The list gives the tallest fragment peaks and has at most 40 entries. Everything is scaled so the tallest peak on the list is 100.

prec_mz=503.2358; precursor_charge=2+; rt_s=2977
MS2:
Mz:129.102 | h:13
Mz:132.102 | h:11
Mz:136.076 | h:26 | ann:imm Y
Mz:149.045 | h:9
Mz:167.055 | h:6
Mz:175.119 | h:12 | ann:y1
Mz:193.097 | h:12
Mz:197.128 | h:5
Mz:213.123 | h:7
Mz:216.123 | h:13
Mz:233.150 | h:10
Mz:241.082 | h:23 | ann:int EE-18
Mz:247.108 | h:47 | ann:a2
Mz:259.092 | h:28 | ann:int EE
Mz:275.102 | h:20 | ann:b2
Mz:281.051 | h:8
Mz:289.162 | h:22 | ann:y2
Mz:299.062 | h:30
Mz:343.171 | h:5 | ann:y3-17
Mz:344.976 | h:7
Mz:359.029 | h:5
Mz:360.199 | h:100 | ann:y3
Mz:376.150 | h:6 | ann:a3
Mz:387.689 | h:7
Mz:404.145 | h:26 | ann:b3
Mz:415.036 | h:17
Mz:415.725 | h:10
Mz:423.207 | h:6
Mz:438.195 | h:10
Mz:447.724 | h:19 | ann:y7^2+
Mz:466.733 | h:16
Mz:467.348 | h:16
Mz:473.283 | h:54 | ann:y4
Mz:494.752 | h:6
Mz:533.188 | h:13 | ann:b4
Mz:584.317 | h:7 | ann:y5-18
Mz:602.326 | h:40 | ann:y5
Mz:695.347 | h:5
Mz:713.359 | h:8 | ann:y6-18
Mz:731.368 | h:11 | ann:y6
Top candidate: [Gln->pyro-Glu]-QYEEIANR (99%)
Modifications: cyclisation to pyroglutamate on the N-terminus
Molecular formula: C43H64N12O16
Calculated mass: 1004.4563 Da
Precursor error: +0.7 ppm
Explained intensity: 67%
Cleavages seen: 7 of 7
Protein's organism: Homo sapiens
Residues whose order the peaks leave open: none

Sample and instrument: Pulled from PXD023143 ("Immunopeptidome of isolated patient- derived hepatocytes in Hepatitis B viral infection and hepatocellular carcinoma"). Sample species: Homo sapiens. Sample details: extract: HLA-I bound peptides (immunoprecipitation). The peptides were measured without protease digestion. Tandem mass spectra were obtained on Orbitrap Fusion Lumos by means of HCD fragmentation.